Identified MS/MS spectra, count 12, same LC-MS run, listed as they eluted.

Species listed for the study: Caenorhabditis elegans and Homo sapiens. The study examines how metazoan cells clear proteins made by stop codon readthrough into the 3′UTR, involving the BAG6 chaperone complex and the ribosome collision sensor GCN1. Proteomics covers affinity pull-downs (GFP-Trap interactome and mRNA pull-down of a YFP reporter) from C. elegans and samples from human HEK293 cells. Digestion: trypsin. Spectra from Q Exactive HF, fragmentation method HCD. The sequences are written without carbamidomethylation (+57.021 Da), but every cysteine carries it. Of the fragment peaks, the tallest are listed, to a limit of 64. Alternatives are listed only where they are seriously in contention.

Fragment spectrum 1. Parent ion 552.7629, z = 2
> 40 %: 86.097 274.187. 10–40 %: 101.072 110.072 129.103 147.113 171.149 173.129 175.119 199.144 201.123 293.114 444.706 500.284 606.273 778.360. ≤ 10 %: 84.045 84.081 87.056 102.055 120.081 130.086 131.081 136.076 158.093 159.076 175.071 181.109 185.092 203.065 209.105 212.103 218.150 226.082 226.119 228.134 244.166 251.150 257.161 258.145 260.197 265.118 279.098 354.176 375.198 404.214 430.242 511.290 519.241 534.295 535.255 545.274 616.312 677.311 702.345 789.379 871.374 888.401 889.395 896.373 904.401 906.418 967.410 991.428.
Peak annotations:
147.113: y(1) +K
500.284: y(4) +PQQ
702.345: y(6) +SD
789.379: y(7) +S
904.401: y(8) +D
991.428: y(9) +S
201.123: b(2) +LS
129.103: y(1)-H2O
130.086: y(1)-NH3
257.161: y(2)-H2O
258.145: y(2)-NH3
173.129: a(2)
354.176: internal-PQQ
84.045: imm Q-NH3
84.081: imm K-NH3
86.097: imm L/I
101.072: imm Q
Best hit: LSDSSDPQQK
Assignment confidence: 99%

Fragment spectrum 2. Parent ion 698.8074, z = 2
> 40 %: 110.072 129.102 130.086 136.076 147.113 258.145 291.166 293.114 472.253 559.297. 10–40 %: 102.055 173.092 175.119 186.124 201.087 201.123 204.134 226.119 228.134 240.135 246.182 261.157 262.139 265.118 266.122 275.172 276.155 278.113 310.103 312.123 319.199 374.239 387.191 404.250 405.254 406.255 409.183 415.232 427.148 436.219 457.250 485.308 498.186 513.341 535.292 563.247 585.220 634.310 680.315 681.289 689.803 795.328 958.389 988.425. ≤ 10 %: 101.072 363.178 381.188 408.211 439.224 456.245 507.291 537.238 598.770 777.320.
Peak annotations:
147.113: y(1) +K
276.155: y(2) +E
439.224: y(3) +Y
988.425: y(7)
563.247: y(8)^2 +H
598.770: y(9)^2 +A
201.087: b(2) +EA
409.183: b(4) +AH
537.238: b(5) +Q
795.328: b(7) +EE
958.389: b(8) +Y
129.102: y(1)-H2O
130.086: y(1)-NH3
258.145: y(2)-H2O
777.320: b(7)-H2O
102.055: a(1)
173.092: a(2)
381.188: a(4)
689.803: p-H2O^2
585.220: internal-EEYY
101.072: imm Q
110.072: imm H
136.076: imm Y
Best hit: EAAHQEEYYEK
Assignment confidence: 99%

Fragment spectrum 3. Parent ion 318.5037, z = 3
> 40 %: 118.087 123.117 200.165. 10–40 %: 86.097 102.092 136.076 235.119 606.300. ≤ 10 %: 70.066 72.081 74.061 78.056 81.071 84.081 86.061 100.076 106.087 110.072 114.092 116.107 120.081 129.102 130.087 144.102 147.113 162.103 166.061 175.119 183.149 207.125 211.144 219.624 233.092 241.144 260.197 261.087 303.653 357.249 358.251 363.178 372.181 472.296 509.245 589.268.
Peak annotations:
175.119: y(1) +R
509.245: y(4) +GYN
606.300: y(5) +P
303.653: y(5)^2
372.181: y(6)^2 +H
211.144: b(2) +LP
589.268: y(5)-NH3
183.149: a(2)
70.066: imm P
86.097: imm L/I
110.072: imm H
136.076: imm Y
Best hit: LPHPGYNR
Assignment confidence: 95%

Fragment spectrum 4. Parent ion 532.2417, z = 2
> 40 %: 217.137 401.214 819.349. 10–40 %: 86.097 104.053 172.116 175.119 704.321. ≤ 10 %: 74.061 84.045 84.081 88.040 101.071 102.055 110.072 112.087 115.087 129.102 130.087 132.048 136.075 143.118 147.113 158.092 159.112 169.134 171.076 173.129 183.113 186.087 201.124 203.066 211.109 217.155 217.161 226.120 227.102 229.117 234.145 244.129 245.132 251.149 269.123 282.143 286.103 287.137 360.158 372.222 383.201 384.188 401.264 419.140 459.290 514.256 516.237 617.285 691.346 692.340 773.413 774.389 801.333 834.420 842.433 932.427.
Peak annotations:
175.119: y(1) +R
401.214: y(3) +PE
516.237: y(4) +D
617.285: y(5) +T
704.321: y(6) +S
819.349: y(7) +D
932.427: y(8) +I
245.132: b(2) +MI
360.158: b(3) +D
158.092: y(1)-NH3
287.137: y(2)-NH3
383.201: y(3)-H2O
384.188: y(3)-NH3
801.333: y(7)-H2O
217.137: a(2)
201.124: internal-ID-CO
203.066: internal-DS
227.102: internal-PE
229.117: internal-ID
419.140: internal-DSTD
74.061: imm T
84.045: imm E-H2O
86.097: imm L/I
88.040: imm D
102.055: imm E
104.053: imm M
112.087: imm R-NH3
Best hit: MIDSTDPER
Assignment confidence: 99%

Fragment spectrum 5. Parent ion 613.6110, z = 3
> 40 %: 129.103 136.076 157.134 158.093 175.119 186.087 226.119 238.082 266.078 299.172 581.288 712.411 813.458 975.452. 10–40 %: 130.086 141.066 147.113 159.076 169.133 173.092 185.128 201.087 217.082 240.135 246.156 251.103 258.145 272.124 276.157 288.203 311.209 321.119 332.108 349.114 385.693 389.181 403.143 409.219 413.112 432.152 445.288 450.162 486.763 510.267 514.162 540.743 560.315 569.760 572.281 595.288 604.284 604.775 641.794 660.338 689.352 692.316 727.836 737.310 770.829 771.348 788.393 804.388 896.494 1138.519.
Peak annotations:
147.113: y(1) +K
445.288: y(4) +AAR
560.315: y(5) +D
689.352: y(6) +E
804.388: y(7) +D
975.452: y(9) +GN
1138.519: y(10) +Y
569.760: y(10)^2
770.829: y(14)^2
186.087: b(2) +NA
299.172: b(3) +L
129.103: y(1)-H2O
130.086: y(1)-NH3
158.093: a(2)
332.108: internal-SED
403.143: internal-ASED
450.162: internal-DYGN
136.076: imm Y
Best hit: NALASEDYGNDEDAARK
Assignment confidence: 99%

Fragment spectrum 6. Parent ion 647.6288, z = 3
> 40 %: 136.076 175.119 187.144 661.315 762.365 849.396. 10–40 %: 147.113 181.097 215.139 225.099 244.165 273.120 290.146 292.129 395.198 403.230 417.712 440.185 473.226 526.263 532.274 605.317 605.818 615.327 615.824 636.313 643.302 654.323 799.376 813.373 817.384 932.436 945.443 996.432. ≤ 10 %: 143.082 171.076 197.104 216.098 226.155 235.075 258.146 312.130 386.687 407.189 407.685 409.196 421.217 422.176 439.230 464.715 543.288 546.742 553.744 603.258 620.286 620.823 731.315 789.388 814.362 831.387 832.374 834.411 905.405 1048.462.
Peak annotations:
175.119: y(1) +R
290.146: y(2) +D
403.230: y(3) +I
532.274: y(4) +E
661.315: y(5) +E
762.365: y(6) +T
849.396: y(7) +S
996.432: y(8) +M[Oxidation]
215.139: b(2) +TI
439.230: b(4) +SH
526.263: b(5) +S
654.323: b(6) +Q
817.384: b(7) +Y
409.196: b(7)^2
945.443: b(8) +Q
473.226: b(8)^2
546.742: b(9)^2 +M[Oxidation]
273.120: y(2)-NH3
643.302: y(5)-H2O
831.387: y(7)-H2O
832.374: y(7)-NH3
932.436: y(8)-CH4SO
553.744: y(9)-H2O^2
421.217: b(4)-H2O
636.313: b(6)-H2O
799.376: b(7)-H2O
464.715: b(8)-NH3^2
187.144: a(2)
789.388: a(7)
197.104: internal-SH-CO
216.098: internal-SQ
225.099: internal-SH
235.075: internal-M[Oxidation]S
292.129: internal-QY
312.130: internal-SHS
136.076: imm Y
Best hit: TISHSQYQM[Oxidation]STEEIDR
Assignment confidence: 99%

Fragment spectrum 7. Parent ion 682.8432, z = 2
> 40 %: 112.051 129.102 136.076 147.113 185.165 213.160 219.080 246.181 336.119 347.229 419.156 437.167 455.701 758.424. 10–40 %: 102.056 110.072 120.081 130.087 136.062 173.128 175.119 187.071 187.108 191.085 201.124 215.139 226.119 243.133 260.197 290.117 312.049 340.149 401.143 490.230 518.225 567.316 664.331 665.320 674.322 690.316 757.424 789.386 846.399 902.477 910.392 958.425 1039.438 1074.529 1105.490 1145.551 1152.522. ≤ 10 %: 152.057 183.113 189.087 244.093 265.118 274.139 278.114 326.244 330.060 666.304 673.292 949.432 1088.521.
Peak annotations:
147.113: y(1) +K
666.304: y(7)
910.392: y(9) +PM[Oxidation]
455.701: y(9)^2
1039.438: y(10) +E
1152.522: y(11) +I
213.160: b(2) +IV
326.244: b(3) +I
129.102: y(1)-H2O
130.087: y(1)-NH3
846.399: y(9)-CH4SO
1088.521: y(11)-CH4SO
185.165: a(2)
674.322: p-NH3^2
102.056: imm E
Best hit: IVIEPM[Oxidation]SSSSGNK
Assignment confidence: 90%

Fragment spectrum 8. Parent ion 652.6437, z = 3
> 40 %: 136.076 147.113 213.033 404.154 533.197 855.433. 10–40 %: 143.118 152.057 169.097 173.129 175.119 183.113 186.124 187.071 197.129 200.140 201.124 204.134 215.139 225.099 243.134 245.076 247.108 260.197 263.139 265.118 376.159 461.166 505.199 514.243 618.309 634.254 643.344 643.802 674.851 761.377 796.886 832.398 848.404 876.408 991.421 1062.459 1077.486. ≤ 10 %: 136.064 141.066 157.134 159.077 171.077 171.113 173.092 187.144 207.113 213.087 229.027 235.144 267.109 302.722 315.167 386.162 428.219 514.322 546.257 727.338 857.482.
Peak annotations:
147.113: y(1) +K
855.433: y(7)
428.219: y(7)^2
618.309: y(11)^2
674.851: y(12)^2 +I
796.886: y(14)^2 +DE
832.398: y(15)^2 +A
461.166: b(4)-H2O
265.118: a(2)
136.076: imm Y
Best hit: EYADEIGVSHPDEPNRK
Assignment confidence: 90%

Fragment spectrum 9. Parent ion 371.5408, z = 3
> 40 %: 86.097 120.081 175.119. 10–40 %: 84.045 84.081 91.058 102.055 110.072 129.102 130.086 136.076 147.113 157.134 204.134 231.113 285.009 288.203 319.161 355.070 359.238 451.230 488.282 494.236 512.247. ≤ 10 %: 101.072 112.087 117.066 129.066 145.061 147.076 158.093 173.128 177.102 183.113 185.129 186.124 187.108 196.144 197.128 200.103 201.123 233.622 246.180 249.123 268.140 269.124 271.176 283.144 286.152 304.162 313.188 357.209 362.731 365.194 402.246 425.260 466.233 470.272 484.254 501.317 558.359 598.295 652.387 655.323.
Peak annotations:
175.119: y(1) +R
288.203: y(2) +L
359.238: y(3) +A
488.282: y(4) +E
286.152: b(2) +ER
512.247: b(4) +PE
158.093: y(1)-NH3
271.176: y(2)-NH3
470.272: y(4)-H2O
268.140: b(2)-H2O
269.124: b(2)-NH3
365.194: b(3)-H2O
494.236: b(4)-H2O
304.162: b(5)-H2O^2
102.055: a(1)
484.254: a(4)
84.045: imm E-H2O
86.097: imm L/I
112.087: imm R-NH3
Best hit: ERPEIEALR
Assignment confidence: 99%

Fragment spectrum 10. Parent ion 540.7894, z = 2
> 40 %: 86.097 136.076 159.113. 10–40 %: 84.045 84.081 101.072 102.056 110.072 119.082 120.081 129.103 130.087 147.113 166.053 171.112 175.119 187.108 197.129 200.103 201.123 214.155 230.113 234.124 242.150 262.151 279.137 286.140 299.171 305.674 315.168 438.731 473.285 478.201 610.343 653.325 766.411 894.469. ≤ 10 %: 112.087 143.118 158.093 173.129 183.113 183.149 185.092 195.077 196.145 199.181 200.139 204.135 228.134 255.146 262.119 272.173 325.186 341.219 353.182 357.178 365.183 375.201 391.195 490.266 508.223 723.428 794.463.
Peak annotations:
175.119: y(1) +R
262.151: y(2) +S
391.195: y(3) +E
490.266: y(4) +V
653.325: y(5) +Y
766.411: y(6) +I
894.469: y(7) +Q
187.108: b(2) +SV
315.168: b(3) +Q
158.093: y(1)-NH3
438.731: y(7)-H2O^2
159.113: a(2)
341.219: internal-VQI
84.045: imm E-H2O
86.097: imm L/I
101.072: imm Q
102.056: imm E
112.087: imm R-NH3
136.076: imm Y
Best hit: SVQIYVESR
Assignment confidence: 99%

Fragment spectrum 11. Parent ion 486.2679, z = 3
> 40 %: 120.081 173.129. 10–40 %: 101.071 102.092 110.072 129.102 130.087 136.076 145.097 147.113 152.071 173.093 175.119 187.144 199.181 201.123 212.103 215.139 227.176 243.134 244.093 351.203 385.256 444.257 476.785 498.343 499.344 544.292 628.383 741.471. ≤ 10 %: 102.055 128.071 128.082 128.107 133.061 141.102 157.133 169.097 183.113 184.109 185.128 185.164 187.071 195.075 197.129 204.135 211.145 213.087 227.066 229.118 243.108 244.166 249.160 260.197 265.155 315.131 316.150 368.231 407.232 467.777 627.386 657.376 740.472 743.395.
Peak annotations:
147.113: y(1) +K
260.197: y(2) +I
407.232: y(3) +M[Oxidation]
544.292: y(4) +H
657.376: y(5) +I
201.123: b(2) +SI
129.102: y(1)-H2O
130.087: y(1)-NH3
183.113: b(2)-H2O
173.129: a(2)
315.131: internal-ADQ
101.071: imm Q
110.072: imm H
Best hit: SITADQALIHM[Oxidation]IK
Assignment confidence: 99%

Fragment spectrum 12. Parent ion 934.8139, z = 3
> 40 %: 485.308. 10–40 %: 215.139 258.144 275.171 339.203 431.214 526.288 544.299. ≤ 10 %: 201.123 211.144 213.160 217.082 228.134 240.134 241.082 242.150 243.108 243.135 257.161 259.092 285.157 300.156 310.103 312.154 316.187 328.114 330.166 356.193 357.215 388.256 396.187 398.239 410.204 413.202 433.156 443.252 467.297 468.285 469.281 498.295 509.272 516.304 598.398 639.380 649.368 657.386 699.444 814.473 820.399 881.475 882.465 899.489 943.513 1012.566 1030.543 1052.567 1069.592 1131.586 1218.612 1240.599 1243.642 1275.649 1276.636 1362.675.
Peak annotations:
275.171: y(2) +QK
388.256: y(3) +L
485.308: y(4) +P
598.398: y(5) +I
699.444: y(6) +T
814.473: y(7) +D
943.513: y(8) +E
1030.543: y(9) +S
1131.586: y(10) +T
1218.612: y(11) +S
1275.649: y(12) +G
1362.675: y(13) +S
215.139: b(2) +TI
316.187: b(3) +T
431.214: b(4) +D
544.299: b(5) +I
657.386: b(6) +I
899.489: b(8) +QN
1012.566: b(9) +L
1069.592: b(10) +G
257.161: y(2)-H2O
258.144: y(2)-NH3
467.297: y(4)-H2O
468.285: y(4)-NH3
413.202: b(4)-H2O
526.288: b(5)-H2O
639.380: b(6)-H2O
881.475: b(8)-H2O
882.465: b(8)-NH3
1052.567: b(10)-NH3
516.304: a(5)
211.144: internal-IP
217.082: internal-TD
228.134: internal-NL
241.082: internal-EE-H2O
242.150: internal-IQ
243.108: internal-QN
243.135: internal-IE
259.092: internal-EE
285.157: internal-NLG
300.156: internal-GIE
312.154: internal-ITD-H2O
330.166: internal-ITD
339.203: internal-PLQ
356.193: internal-IQN
398.239: internal-NLGI
433.156: internal-TSED
443.252: internal-ITDI
469.281: internal-IIQN
Best hit: TITDIIQNLGIEESGSTSEDTIPLQK
Assignment confidence: 99%